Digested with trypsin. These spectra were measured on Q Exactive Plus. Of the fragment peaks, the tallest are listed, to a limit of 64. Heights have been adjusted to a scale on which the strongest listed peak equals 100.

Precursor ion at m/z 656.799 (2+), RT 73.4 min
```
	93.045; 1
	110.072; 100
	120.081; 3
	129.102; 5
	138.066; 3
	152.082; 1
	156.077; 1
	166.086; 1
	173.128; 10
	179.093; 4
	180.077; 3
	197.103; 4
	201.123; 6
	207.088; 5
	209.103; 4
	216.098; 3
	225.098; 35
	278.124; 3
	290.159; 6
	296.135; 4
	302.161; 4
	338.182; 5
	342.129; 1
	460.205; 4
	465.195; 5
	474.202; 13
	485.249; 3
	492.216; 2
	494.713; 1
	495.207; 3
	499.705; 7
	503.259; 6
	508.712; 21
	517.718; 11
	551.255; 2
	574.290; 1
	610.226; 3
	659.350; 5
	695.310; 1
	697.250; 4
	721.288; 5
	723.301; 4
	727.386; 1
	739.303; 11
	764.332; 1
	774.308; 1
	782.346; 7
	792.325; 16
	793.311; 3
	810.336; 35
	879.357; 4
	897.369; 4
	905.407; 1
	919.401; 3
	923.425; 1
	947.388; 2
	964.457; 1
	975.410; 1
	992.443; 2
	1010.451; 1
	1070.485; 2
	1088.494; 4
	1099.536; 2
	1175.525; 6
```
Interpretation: HSLGDNDAHSIF (confidence 99%)
Modifications: none
Formula: C56H81N17O20
Monoisotopic mass: 1311.5844 Da
Intensity explained: 79%
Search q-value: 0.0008
Measured neutral mass: 1311.583 Da
Specificity: one end was not made by the enzyme
Order not shown by the fragments: G4-D7
Interpreted peaks:
```
	93.045; 1 unassigned
	110.072; 100 H immonium
	120.081; 3 F immonium
	129.102; 5 unassigned
	138.066; 3 unassigned
	152.082; 1 unassigned
	156.077; 1 unassigned
	166.086; 1 y_1+
	173.128; 10 SL-CO internal
	179.093; 4 unassigned
	180.077; 3 unassigned
	197.103; 4 a_2+
	201.123; 6 SL internal
	207.088; 5 b_2-H2O+
	209.103; 4 AH internal
	216.098; 3 unassigned
	225.098; 35 b_2+
	278.124; 3 AHS-H2O internal
	290.159; 6 unassigned
	296.135; 4 AHS internal
	302.161; 4 unassigned
	338.182; 5 b_3+
	342.129; 1 unassigned
	460.205; 4 unassigned
	465.195; 5 b_9-H2O++
	474.202; 13 b_9++
	485.249; 3 y_4-H2O+
	492.216; 2 b_5-H2O+
	494.713; 1 unassigned
	495.207; 3 unassigned
	499.705; 7 unassigned
	503.259; 6 y_4+
	508.712; 21 b_10-H2O++
	517.718; 11 b_10++
	551.255; 2 unassigned
	574.290; 1 y_5+
	610.226; 3 unassigned
	659.350; 5 unassigned
	695.310; 1 unassigned
	697.250; 4 unassigned
	721.288; 5 b_7-H2O+
	723.301; 4 unassigned
	727.386; 1 unassigned
	739.303; 11 b_7+
	764.332; 1 unassigned
	774.308; 1 unassigned
	782.346; 7 a_8+
	792.325; 16 b_8-H2O+
	793.311; 3 b_8-NH3+
	810.336; 35 b_8+
	879.357; 4 unassigned
	897.369; 4 unassigned
	905.407; 1 unassigned
	919.401; 3 a_9+
	923.425; 1 unassigned
	947.388; 2 b_9+
	964.457; 1 unassigned
	975.410; 1 y_9+
	992.443; 2 unassigned
	1010.451; 1 unassigned
	1070.485; 2 y_10-H2O+
	1088.494; 4 y_10+
	1099.536; 2 unassigned
	1175.525; 6 y_11+
```